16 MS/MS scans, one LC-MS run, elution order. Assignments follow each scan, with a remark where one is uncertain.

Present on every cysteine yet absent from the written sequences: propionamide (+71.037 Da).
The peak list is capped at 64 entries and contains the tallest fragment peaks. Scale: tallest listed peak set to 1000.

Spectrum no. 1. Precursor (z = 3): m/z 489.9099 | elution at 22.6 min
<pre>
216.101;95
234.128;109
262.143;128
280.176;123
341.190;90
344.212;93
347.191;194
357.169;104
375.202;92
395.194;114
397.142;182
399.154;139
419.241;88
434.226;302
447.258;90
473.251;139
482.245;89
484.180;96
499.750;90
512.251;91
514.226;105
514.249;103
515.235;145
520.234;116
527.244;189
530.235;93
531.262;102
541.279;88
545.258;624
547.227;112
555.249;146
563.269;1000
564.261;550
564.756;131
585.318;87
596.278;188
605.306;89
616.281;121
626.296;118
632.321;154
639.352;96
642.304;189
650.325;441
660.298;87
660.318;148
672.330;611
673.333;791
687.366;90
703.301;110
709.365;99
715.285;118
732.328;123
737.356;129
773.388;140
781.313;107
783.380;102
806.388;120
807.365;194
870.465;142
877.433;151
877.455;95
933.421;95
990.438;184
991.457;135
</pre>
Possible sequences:
* NIIHGSDSVE[-18.0106]SAEK (0.60)
* NIIHGSDS[-18.0106]VESAEK (0.25)
The peaks do not settle the modification site.
Fragment assignments (best match): {"y5": 545.26, "y11 2+": 564.26, "y4": 434.23, "y3": 347.19, "b8-NH3": 807.37, "y5-H2O": 527.24, "y10": 990.44, "y11-H2O 2+": 555.25, "int. E[-18.0106]SAE": 399.15, "b7": 737.36, "b8-H2O": 806.39, "a7": 709.37, "y9": 933.42, "b6-NH3": 605.31}

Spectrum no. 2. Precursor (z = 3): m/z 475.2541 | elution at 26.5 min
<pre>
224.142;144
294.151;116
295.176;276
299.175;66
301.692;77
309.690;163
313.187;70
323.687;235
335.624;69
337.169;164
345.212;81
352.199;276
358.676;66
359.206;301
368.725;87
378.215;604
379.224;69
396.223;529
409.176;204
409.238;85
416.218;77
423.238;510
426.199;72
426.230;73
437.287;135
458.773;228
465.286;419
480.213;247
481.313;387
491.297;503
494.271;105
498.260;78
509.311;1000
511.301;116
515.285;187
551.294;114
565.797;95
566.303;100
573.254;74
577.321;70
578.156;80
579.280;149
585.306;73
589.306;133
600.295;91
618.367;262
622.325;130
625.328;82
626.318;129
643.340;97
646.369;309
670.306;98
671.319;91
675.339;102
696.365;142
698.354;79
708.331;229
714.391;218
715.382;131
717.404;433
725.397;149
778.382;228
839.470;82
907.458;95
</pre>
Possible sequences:
* QIAT[-18.0106]LHAQVADM[+15.9949]K (0.85)
Fragment assignments: {"b5": 509.31, "b4-H2O": 378.22, "b4": 396.22, "b8 2+": 423.24, "b5-H2O": 491.30, "b7": 717.40, "a5": 481.31, "b6": 646.37, "b7 2+": 359.21, "b3-H2O": 295.18, "y4": 480.21, "b6 2+": 323.69, "y7": 778.38, "y3": 409.18, "y5-CH4SO": 515.29, "y5": 579.28, "b2-H2O": 224.14, "y2": 294.15, "b11 2+ isotope": 566.30, "y6-CH4SO": 643.34, "b11 2+": 565.80, "y4-CH4SO": 416.22, "b3": 313.19}

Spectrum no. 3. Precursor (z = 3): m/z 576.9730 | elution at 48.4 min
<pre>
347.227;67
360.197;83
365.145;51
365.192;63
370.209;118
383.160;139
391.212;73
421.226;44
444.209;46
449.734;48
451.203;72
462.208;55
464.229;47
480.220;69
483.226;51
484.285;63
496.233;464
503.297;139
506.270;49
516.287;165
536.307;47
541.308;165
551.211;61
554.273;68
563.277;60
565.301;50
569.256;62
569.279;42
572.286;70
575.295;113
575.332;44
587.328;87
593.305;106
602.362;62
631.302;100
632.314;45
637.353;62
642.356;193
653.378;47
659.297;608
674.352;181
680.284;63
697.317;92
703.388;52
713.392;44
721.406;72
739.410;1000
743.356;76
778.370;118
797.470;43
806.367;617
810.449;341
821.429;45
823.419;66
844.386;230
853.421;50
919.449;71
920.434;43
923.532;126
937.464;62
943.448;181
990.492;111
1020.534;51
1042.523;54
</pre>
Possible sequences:
* HACLYFIAPTGHSLK (0.99)
Fragment assignments: {"y7": 739.41, "b6": 806.37, "b5": 659.30, "b4": 496.23, "y8": 810.45, "y6": 642.36, "y5": 541.31, "y9": 923.53, "y7 2+": 370.21, "a6": 778.37, "b8": 990.49, "int. PTGHSL": 593.31, "a5": 631.30, "y7-H2O": 721.41, "int. CLY": 451.20, "b7": 919.45, "int. PTGHS": 480.22, "y3": 347.23, "y4": 484.29, "b3-H2O": 365.15}

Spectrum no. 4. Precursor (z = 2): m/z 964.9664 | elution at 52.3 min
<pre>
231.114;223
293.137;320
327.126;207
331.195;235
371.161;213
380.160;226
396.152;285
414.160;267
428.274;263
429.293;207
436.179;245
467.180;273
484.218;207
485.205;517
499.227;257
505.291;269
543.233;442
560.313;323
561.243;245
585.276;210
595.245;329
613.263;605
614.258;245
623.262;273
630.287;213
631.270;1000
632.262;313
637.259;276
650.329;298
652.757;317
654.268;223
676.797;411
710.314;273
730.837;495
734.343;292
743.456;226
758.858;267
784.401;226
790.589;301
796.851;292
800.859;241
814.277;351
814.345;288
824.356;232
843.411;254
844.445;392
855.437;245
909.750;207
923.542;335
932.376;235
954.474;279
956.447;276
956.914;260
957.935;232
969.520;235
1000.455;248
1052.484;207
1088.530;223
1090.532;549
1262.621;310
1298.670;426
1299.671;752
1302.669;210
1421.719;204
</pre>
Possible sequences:
* ESGAQSAPLPM[+15.9949]EGVDISPK (0.20)
* ESGAQSAPLP[+15.9949]MEGVDISPK (0.05)
The peaks do not settle the modification site.
Fragment assignments (best match): {"b7": 631.27, "b7-H2O": 613.26, "y12": 1298.67, "y8": 844.45, "precursor-NH3 2+": 956.45, "b8-H2O": 710.31, "y3": 331.20, "y10": 1088.53}

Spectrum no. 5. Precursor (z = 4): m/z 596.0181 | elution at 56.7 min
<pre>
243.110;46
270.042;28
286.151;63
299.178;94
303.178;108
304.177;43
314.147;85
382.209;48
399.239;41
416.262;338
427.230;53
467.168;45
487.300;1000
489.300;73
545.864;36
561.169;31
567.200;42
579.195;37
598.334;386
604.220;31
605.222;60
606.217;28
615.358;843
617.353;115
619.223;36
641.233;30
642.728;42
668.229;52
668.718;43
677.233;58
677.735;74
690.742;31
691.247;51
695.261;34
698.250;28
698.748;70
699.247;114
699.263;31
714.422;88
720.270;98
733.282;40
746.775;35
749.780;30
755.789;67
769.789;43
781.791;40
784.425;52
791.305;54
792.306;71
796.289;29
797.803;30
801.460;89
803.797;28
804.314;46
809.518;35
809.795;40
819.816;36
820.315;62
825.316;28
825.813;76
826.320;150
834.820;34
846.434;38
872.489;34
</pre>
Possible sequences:
* NQALNTDNYGHDLASVQALQR plus an iron(III) ion in place of three protons (+52.911 Da), site not determined (0.90)
Fragment assignments: {"y4": 487.30, "y5": 615.36, "y5-NH3": 598.33, "y3": 416.26, "b12 2+ isotope": 699.25, "y2": 303.18, "y7": 801.46, "y6": 714.42, "b3": 314.15, "b12 2+": 698.75, "a3": 286.15, "b4": 427.23, "y7-NH3": 784.43, "b2": 243.11, "y3-NH3": 399.24, "b14-H2O 2+": 781.79, "b13-NH3 2+": 746.78, "y8": 872.49, "b11 2+": 641.23, "b15-H2O 2+": 825.32}

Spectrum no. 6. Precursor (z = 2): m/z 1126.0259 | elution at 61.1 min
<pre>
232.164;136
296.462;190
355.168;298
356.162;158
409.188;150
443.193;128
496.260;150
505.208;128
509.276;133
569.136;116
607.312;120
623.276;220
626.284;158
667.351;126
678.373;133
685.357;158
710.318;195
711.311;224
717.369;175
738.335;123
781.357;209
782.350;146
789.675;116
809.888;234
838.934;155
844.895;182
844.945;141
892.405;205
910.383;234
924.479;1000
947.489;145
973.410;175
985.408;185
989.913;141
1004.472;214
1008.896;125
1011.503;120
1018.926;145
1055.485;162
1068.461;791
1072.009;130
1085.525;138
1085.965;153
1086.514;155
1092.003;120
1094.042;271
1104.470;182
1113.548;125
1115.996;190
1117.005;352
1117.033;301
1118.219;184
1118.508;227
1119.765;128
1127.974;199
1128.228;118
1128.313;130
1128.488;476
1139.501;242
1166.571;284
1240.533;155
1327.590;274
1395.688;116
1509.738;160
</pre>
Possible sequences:
* PAADLSQQISTAGTEASGTGNM[+15.9949]K (0.90)
Fragment assignments: {"b9": 924.48, "y11": 1068.46, "precursor-H2O 2+": 1117.03, "b4": 355.17, "b12-NH3": 1166.57, "y14": 1327.59, "y12": 1139.50, "y9": 910.38, "y6": 623.28, "y8": 781.36, "y18 2+": 892.41, "y7": 710.32, "y13": 1240.53, "b10": 1011.50}

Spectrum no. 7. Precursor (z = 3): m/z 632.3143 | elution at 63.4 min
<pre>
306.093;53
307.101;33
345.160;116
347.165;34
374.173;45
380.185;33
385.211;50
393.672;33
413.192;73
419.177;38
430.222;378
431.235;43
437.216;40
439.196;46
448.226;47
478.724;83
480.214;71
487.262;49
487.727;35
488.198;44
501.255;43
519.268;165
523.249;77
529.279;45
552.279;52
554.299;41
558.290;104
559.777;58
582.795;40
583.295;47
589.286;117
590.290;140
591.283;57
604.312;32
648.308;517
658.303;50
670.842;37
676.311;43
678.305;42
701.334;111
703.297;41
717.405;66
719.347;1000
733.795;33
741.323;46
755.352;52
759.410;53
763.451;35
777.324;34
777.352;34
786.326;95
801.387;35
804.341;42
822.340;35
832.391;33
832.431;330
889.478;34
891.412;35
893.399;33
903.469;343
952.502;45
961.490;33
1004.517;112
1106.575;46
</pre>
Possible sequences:
* AVCMLSNTTAIAEAW[+15.9949]AR (0.70)
Fragment assignments: {"y6": 719.35, "y5": 648.31, "y3-H2O": 430.22, "y8": 903.47, "y7": 832.43, "y4": 519.27, "b5": 589.29, "b3": 345.16, "y9": 1004.52, "y6-H2O": 701.33, "int. CM": 306.09, "b6-H2O": 658.30, "int. AIAE": 385.21, "y3": 448.23, "b6": 676.31, "y4-H2O": 501.26, "int. CML": 419.18, "b8": 891.41}

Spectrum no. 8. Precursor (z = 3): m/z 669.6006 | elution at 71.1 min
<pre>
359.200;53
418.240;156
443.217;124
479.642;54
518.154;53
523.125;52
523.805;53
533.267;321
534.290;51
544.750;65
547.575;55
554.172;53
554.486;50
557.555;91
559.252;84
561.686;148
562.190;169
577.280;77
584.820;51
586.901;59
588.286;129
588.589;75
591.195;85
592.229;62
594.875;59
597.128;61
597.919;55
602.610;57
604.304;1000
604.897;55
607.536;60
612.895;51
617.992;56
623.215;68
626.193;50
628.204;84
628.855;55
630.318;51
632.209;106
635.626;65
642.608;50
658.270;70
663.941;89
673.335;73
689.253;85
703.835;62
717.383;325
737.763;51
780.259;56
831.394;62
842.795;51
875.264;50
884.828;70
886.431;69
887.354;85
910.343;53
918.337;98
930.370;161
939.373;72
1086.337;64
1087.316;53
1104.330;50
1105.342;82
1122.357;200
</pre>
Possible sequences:
* FSGLDQCDGGWLADGSVR and an iron(III) ion in place of three protons (+52.911 Da), position not fixed by the fragments (0.40)
Fragment assignments: {"y6": 604.30, "y7": 717.38, "y5": 533.27, "y17 2+": 930.37, "y4": 418.24, "y8-NH3": 886.43, "b10-H2O": 1086.34, "y7 2+": 359.20, "b10-NH3": 1087.32, "b7": 875.26, "b10": 1104.33}

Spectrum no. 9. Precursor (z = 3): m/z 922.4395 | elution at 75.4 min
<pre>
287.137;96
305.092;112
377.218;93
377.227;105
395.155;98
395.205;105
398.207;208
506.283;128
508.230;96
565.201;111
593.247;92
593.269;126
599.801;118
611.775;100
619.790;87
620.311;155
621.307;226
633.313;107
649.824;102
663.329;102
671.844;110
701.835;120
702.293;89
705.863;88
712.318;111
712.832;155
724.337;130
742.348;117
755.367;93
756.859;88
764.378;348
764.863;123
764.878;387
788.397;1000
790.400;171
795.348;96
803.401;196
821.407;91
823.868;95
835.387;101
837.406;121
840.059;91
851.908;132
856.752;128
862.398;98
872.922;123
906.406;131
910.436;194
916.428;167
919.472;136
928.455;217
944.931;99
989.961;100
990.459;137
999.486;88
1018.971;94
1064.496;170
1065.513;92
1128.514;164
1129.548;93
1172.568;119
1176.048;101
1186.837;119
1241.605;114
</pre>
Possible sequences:
* AYHEQLSVAEITNACFEPAN[+0.9840]QMVK (0.60)
* AYHEQLSVAEITNACFEPANQ[+0.9840]MVK (0.25)
The peaks do not settle the modification site.
Fragment assignments (best match): {"y7": 788.40, "b14 2+ isotope": 764.88, "b14 2+": 764.38, "b11 2+": 621.31, "b8": 928.46, "b8-H2O": 910.44, "y9": 1064.50, "precursor-H2O 3+": 916.43, "b10": 1128.51, "y5": 620.31, "b6-H2O": 724.34, "b6": 742.35, "b11": 1241.61, "y12 2+": 712.32, "b12 2+": 671.84, "b12-NH3 2+": 663.33, "int. TNA": 287.14, "y3": 377.22, "b14-H2O 2+": 755.37, "b9": 999.49, "y10 2+": 619.79}

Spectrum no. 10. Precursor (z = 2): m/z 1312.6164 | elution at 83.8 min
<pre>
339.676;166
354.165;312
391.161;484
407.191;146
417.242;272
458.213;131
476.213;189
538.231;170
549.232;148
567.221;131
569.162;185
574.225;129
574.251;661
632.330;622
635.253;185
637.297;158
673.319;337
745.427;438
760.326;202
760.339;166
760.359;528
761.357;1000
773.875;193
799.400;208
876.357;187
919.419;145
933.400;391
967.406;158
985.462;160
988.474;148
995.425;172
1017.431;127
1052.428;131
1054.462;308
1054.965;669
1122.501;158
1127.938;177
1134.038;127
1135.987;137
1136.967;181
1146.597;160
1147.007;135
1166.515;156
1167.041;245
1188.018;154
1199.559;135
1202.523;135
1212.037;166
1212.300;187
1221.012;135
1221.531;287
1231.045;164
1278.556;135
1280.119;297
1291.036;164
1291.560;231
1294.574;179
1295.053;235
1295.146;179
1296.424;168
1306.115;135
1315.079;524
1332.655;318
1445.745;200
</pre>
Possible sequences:
* LN[+0.9840]EDM[+15.9949]ACSVAGITSDANVLTNELR (0.30)
* LNEDM[+15.9949]ACSVAGITSDANVLTNELR selected as M+1 (0.15)
The extra dalton could be deamidation or an isotope peak.
Fragment assignments (best match): {"y5": 632.33, "y6": 745.43, "y12": 1332.66, "y3": 417.24, "y13": 1445.75, "y21 2+": 1134.04}

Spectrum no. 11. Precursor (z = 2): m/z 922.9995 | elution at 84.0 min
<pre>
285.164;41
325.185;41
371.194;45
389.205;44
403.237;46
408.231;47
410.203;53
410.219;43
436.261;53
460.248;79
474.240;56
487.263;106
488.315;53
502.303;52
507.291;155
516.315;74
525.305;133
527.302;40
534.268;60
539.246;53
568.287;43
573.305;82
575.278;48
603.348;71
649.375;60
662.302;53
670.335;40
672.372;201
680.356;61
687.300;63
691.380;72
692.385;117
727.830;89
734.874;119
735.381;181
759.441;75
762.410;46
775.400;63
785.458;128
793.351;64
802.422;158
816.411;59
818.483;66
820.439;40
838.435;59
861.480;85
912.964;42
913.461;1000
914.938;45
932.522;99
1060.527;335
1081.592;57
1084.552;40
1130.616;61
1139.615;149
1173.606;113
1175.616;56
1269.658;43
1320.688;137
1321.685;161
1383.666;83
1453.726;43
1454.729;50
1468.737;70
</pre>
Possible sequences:
* VAAPSVFIFPPSDEQLK (0.90)
Fragment assignments: {"y8": 913.46, "y9": 1060.53, "b7": 672.37, "y11 isotope": 1321.69, "y14 2+": 802.42, "b6-H2O": 507.29, "y11": 1320.69, "b6": 525.31, "b8": 785.46, "y10": 1173.61, "b9": 932.52, "int. PSVFIF": 691.38, "y7": 816.41, "b5-H2O": 408.23, "int. EQL": 371.19}

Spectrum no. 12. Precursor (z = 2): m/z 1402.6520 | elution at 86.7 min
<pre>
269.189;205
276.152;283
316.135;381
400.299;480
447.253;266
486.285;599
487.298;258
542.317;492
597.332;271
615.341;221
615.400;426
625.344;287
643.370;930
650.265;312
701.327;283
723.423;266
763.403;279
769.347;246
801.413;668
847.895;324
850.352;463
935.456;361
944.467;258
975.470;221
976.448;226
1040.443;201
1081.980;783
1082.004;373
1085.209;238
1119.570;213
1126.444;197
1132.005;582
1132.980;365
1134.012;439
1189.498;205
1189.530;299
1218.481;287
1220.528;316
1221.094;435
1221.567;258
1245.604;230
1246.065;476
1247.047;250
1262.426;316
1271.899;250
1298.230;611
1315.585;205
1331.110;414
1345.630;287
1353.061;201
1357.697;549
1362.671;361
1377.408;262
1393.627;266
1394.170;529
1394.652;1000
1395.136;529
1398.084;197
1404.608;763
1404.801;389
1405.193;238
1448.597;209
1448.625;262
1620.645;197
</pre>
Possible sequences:
* LTVIDTPGFGDQ[+0.9840]INNENCWEPIEK (0.35)
* LTVIDTPGFGDQINN[+0.9840]ENCWEPIEK (0.15)
* LTVIDTPGFGDQINNEN[+0.9840]CWEPIEK (0.10)
* LTVIDTPGFGDQIN[+0.9840]NENCWEPIEK (0.10)
The peaks do not settle the modification site.
Fragment assignments (best match): {"b6": 643.37, "y6": 801.41, "y4": 486.29, "y19 2+": 1132.01, "precursor-NH3 2+": 1394.17, "b5": 542.32, "y21 2+": 1246.07, "y20 2+": 1189.53, "b6-H2O": 625.34, "y2": 276.15, "y5-H2O": 597.33, "precursor-H2O 2+": 1393.63, "b12": 1245.60, "y5": 615.34, "y7": 975.47, "y10-NH3": 1315.59}

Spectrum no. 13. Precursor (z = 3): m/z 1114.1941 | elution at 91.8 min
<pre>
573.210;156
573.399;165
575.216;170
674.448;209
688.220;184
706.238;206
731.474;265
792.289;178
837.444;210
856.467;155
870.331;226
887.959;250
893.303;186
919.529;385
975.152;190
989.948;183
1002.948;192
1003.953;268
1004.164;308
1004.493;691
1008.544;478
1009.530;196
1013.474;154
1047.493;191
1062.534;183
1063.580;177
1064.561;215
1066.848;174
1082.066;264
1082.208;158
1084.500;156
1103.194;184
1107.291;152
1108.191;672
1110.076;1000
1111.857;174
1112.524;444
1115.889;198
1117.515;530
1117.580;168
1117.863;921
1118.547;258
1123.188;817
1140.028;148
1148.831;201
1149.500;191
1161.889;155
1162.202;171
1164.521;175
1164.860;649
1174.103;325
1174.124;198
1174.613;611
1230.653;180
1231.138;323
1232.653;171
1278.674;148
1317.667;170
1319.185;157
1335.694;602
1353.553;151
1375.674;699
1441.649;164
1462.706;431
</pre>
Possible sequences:
* EAESCDCLQ[+0.9840]GFQLTHSLGGGTGSGMGTLLISK (0.30)
* EAESCDCLQGFQLTHSLGGGTGSGMGTLLISK selected as M+1 (0.25)
* EAESCDCLQGFQ[+0.9840]LTHSLGGGTGSGMGTLLISK (0.10)
* EAESCDCLQGFQ[+0.9840]LTHSLGGGTGSGMGTLLLSK (0.10)
Fragment assignments (best match): {"y23 2+": 1110.08, "y27 2+": 1375.67, "precursor-H2O 3+": 1108.19, "y24 2+": 1174.61, "y15": 1335.69, "y28 2+": 1462.71, "y9": 919.53, "y25 2+": 1231.14, "y7": 731.47, "y6": 674.45, "b6": 706.24, "y30 3+": 1047.49, "b6-H2O": 688.22, "y11": 1063.58, "y15-H2O": 1317.67, "y5": 573.40, "y14": 1278.67}

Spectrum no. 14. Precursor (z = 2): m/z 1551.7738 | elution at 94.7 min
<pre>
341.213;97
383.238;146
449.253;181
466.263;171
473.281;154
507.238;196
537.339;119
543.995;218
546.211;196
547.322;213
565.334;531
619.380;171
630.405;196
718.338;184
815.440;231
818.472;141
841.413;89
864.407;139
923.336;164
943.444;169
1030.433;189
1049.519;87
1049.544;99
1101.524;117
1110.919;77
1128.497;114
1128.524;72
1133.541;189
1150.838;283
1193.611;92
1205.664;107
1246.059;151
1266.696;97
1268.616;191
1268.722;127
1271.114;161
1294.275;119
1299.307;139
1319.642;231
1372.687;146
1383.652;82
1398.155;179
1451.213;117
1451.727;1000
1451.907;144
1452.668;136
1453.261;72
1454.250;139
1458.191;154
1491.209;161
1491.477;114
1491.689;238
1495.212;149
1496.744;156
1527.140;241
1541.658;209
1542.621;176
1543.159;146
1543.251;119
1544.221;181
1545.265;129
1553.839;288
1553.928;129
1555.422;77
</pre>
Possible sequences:
* TVPPAVPGVTFLSGGQSEEEASFNLN[+0.9840]AINR (0.60)
* TVPPAVPGVTFLSGGQSEEEASFN[+0.9840]LNAINR (0.20)
The peaks do not settle the modification site.
Fragment assignments (best match): {"y28 2+": 1451.73, "b6": 565.33, "y7": 815.44, "b6-H2O": 547.32, "b5": 466.26, "y4": 473.28, "b9": 818.47, "a6": 537.34, "precursor-NH3 2+": 1543.25, "y9": 1049.54, "b13": 1266.70}

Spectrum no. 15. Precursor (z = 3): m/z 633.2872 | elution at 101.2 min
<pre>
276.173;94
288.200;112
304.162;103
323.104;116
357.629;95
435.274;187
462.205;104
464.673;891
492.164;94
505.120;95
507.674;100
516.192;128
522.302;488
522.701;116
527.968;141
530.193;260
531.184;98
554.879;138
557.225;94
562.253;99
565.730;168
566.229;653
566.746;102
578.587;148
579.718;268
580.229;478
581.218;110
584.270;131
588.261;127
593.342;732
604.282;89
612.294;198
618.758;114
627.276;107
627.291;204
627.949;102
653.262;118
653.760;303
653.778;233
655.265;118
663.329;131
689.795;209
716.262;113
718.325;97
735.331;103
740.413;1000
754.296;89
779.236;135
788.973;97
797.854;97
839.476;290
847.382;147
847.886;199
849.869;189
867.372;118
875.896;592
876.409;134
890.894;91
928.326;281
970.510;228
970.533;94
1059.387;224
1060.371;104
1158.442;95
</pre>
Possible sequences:
* FGVEQDVDMVFASFIR with a calcium ion in place of two protons (+37.947 Da); the site is not settled (0.90)
Fragment assignments: {"y6": 740.41, "y5": 593.34, "y15 2+": 875.90, "y4": 522.30, "y7": 839.48, "b8": 928.33, "y8": 970.51, "b9": 1059.39, "precursor-H2O 3+": 627.29, "y14 2+ isotope": 847.89, "y3": 435.27, "y14 2+": 847.38, "y15-NH3 2+": 867.37, "y2": 288.20, "b3": 304.16, "y13 2+": 797.85, "b10": 1158.44, "a3": 276.17}

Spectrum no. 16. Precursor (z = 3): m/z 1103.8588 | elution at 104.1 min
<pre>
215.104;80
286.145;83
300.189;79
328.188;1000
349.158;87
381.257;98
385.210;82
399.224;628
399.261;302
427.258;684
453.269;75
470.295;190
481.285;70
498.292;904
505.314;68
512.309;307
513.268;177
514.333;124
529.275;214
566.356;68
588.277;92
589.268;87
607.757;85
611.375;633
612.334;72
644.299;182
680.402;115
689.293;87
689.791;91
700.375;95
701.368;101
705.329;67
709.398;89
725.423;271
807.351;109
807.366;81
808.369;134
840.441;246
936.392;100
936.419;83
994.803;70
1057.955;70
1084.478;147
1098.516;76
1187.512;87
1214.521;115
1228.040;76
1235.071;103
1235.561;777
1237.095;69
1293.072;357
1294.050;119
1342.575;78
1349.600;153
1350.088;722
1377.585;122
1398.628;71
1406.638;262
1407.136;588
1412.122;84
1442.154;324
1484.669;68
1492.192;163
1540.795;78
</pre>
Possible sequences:
* VDIVAINDPFIDLNYMVYMFQ[+0.9840]YDSTHGK (0.90)
Fragment assignments: {"b3": 328.19, "b5": 498.29, "y20 2+": 1235.56, "y22 2+": 1350.09, "b4": 427.26, "b6": 611.38, "int. DIVA": 399.22, "y23 2+ isotope": 1407.14, "y21 2+": 1293.07, "y24 2+": 1442.15, "a4": 399.26, "b7": 725.42, "y23 2+": 1406.64, "b8": 840.44, "y5": 529.28, "a5": 470.30, "y6": 644.30, "y11": 1377.59, "y10": 1214.52, "y11 2+ isotope": 689.79, "y11 2+": 689.29, "y10 2+": 607.76, "y8": 936.42, "y7": 807.37, "b2": 215.10, "a3": 300.19, "y25 3+": 994.80}

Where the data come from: The specimen is from Homo sapiens. Sample details: material: cerebral cortex; clinical group: Alzheimer disease; extract: sarkosyl-insoluble fraction. Digestion: trypsin. Instrument of acquisition: timsTOF Pro.